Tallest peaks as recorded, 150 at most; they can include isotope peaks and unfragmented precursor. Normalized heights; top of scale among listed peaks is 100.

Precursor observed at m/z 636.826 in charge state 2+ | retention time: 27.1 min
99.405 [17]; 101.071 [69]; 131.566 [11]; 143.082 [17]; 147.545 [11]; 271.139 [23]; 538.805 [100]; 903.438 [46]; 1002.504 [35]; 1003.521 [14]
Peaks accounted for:
Q immonium 101.07
y8 903.44
y9 1002.50
b3 271.14
b2 143.08
Top hit: AAQVAQDEEIAK, very likely, 90%
Calculated monoisotopic mass: 1271.6357 Da | Matched intensity: 55% | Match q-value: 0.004 | Precursor neutral mass: 1271.637 Da | Order taken from the database: A5-K12

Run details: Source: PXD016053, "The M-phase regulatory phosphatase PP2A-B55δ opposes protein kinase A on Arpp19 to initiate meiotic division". The sample material stems from Xenopus laevis. The study asks which phosphatase dephosphorylates Arpp19 at serine 109 to release Xenopus oocytes from prophase arrest in response to progesterone, and identifies PP2A-B55δ. Proteomic analysis by LC-MS/MS was used in support of this work. Digestion of the proteins employed trypsin. Data acquired on Q Exactive Plus.